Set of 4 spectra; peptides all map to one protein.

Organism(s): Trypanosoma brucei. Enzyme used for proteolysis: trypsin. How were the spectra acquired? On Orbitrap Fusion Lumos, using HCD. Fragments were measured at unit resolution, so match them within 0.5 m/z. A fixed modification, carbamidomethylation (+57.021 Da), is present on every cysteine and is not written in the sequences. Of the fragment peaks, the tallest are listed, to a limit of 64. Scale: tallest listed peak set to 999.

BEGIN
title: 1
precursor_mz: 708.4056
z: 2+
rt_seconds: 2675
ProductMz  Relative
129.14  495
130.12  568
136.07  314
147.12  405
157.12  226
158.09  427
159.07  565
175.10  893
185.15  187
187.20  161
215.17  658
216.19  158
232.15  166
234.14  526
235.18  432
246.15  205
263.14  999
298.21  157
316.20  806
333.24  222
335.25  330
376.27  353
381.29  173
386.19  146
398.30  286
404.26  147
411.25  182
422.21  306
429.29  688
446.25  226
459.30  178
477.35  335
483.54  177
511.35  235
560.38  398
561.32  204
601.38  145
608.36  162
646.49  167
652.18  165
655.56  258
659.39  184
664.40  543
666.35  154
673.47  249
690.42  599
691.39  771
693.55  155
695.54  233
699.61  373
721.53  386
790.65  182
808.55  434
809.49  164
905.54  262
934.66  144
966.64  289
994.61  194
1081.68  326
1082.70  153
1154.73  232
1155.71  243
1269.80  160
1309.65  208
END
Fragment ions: 147.12 = y1 +K, 234.14 = y2 +S, 335.25 = y3 +T, 422.21 = y4 +S, 608.36 = y5 +W, 905.54 = y8 +PIS, 652.18 = y12++, 185.15 = b2 +IA, 398.30 = b4 +GR, 511.35 = b5 +I, 721.53 = b7 +PI, 994.61 = b9 +SW, 1081.68 = b10 +S, 1269.80 = b12 +TS, 129.14 = y1-H2O, 130.12 = y1-NH3, 404.26 = y4-H2O, 381.29 = b4-NH3, 157.12 = a2, 693.55 = a7, 966.64 = a9, 1154.73 = a11, 808.55 = y7 or b8, 699.61 = precursor-H2O++, 159.07 = immonium W, 1082.70 = b10 M+1
Leading candidate: IAGRIPISWSTSK, probability 0.99

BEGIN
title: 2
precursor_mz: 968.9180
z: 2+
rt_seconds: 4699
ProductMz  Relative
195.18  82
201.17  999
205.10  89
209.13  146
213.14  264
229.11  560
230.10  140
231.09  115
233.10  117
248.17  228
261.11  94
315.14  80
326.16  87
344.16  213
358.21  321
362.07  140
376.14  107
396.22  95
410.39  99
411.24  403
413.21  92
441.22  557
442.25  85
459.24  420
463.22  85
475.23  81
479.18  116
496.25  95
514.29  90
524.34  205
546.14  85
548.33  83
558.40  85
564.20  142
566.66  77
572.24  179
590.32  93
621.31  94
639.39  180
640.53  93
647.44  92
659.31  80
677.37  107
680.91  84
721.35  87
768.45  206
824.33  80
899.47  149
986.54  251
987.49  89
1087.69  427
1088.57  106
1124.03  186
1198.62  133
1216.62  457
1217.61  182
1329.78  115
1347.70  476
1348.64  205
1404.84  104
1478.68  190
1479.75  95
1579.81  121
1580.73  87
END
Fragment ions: 248.17 = y2 +TK, 411.24 = y3 +Y, 524.34 = y4 +L, 639.39 = y5 +D, 768.45 = y6 +E, 899.47 = y7 +M, 986.54 = y8 +S, 1087.69 = y9 +T, 1216.62 = y10 +E, 1347.70 = y11 +M, 1478.68 = y12 +M, 1579.81 = y13 +T, 229.11 = b2 +DI, 358.21 = b3 +E, 459.24 = b4 +T, 590.32 = b5 +M, 721.35 = b6 +M, 621.31 = y5-H2O, 1198.62 = y10-H2O, 441.22 = b4-H2O, 572.24 = b5-H2O, 201.17 = a2, 442.25 = b4-H2O M+1, 640.53 = y5 M+1, 987.49 = y8 M+1, 1088.57 = y9 M+1, 1217.61 = y10 M+1, 1348.64 = y11 M+1, 1479.75 = y12 M+1, 1580.73 = y13 M+1
Leading candidate: DIETMMETSMEDLYTK, probability 0.99

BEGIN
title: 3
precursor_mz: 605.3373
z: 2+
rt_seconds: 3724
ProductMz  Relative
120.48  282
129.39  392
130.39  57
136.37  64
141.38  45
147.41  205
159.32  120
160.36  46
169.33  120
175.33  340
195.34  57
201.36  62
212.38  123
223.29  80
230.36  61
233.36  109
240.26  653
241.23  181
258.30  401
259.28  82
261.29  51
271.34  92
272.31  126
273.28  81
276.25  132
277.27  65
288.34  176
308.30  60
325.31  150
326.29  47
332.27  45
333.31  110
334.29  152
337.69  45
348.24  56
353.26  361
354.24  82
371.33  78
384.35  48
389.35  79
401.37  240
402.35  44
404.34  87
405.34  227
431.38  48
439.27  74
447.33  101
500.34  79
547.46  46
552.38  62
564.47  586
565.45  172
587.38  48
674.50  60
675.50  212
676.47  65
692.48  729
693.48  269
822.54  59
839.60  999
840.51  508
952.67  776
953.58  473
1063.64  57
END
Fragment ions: 175.33 = y1 +R, 288.34 = y2 +I, 401.37 = y3 +L, 564.47 = y4 +Y, 692.48 = y5 +Q, 839.60 = y6 +F, 952.67 = y7 +L, 258.30 = b2 +EQ, 371.33 = b3 +L, 271.34 = y2-NH3, 384.35 = y3-NH3, 547.46 = y4-NH3, 674.50 = y5-H2O, 675.50 = y5-NH3, 822.54 = y6-NH3, 1063.64 = y8-NH3, 240.26 = b2-H2O, 353.26 = b3-H2O, 500.34 = b4-H2O, 230.36 = a2, 402.35 = y3 M+1, 565.45 = y4 M+1, 676.47 = y5-NH3 M+1, 693.48 = y5 M+1, 840.51 = y6 M+1, 953.58 = y7 M+1
Leading candidate: EQLFQYLIR, probability 0.99

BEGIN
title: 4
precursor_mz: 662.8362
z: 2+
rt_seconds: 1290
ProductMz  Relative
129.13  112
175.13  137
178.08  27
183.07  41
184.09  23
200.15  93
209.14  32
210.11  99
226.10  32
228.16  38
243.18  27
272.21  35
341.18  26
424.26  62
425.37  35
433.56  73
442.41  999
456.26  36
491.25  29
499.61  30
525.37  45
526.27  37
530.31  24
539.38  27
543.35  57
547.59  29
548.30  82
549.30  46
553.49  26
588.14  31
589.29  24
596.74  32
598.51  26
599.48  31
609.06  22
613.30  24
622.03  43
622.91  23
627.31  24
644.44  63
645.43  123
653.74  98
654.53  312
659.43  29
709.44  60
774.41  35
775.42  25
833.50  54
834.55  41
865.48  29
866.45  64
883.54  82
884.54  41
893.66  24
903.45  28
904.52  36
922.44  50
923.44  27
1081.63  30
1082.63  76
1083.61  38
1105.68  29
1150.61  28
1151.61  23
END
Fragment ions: 175.13 = y1 +R, 543.35 = y4 +PRD, 883.54 = y7 +PNE, 228.16 = b2 +QV, 442.41 = b4 +VD, 539.38 = b5 +P, 1150.61 = b10, 272.21 = y2-H2O, 525.37 = y4-H2O, 865.48 = y7-H2O, 866.45 = y7-NH3, 210.11 = b2-H2O, 424.26 = b4-H2O, 200.15 = a2, 653.74 = precursor-H2O++, 884.54 = y7 M+1, 1151.61 = b10 M+1
Leading candidate: QVVDPNEPRDR, probability 0.99

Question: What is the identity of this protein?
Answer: Complex 1 LYR protein domain-containing protein (Tb10.61.1790, Q388C0).

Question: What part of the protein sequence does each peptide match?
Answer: QVVDPNEPRDR (93-103), IAGRIPISWSTSK (324-336), DIETMMETSMEDLYTK (403-418), EQLFQYLIR (421-429).

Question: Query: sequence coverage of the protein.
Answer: That is 49 of 713 residues, so 7%.